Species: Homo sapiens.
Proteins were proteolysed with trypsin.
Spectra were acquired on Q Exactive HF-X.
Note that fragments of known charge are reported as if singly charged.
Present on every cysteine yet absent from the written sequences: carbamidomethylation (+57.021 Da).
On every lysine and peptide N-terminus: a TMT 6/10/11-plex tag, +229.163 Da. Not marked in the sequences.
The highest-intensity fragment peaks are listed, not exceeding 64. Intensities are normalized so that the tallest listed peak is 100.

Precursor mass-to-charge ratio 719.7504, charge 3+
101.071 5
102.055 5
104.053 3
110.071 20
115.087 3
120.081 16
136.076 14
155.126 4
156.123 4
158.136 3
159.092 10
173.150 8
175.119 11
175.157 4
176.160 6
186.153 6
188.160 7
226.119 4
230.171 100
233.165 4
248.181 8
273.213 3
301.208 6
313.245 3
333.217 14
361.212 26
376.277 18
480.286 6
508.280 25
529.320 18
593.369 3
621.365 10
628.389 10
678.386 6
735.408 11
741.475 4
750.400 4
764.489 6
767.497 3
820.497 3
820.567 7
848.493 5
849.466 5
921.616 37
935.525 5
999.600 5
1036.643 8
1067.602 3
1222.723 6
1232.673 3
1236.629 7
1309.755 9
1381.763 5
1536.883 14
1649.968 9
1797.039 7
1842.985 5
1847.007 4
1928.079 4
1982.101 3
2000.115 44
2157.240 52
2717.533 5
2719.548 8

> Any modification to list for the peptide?
No, there is none to report.

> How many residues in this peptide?
13 residues long.

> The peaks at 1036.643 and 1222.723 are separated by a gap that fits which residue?
Gap 186.080: tryptophan (W), residue mass 186.079.

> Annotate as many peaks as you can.
  376.277 y1
  820.567 y3
  921.616 y4
  1036.643 y5
  1222.723 y6
  1309.755 y7
  1536.883 y10
  1649.968 y11
  1797.039 y12
  361.212 b1
  508.280 b2
  621.365 b3
  678.386 b4
  735.408 b5
  848.493 b6
  935.525 b7
  1236.629 b9
  333.217 a1
  480.286 a2
  593.369 a3
  820.497 a6
  2157.240 parent
  104.053 immonium M
  120.081 immonium F
  159.092 immonium W
  230.171 cleaved tag

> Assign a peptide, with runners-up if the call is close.
MFIGGLSWDTSKK (prob. 0.99)

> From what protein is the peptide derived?
Heterogeneous nuclear ribonucleoprotein D-like (HNRNPDL, O14979), residues 150 to 162.

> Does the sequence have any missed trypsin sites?
The missed-cleavage count is 1, with no cut after K12.

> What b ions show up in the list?
b1, b2, b3, b4, b5, b6, b7 and b9.

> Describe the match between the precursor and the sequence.
Theoretical m/z = 719.7497, thus error = +1.0 ppm.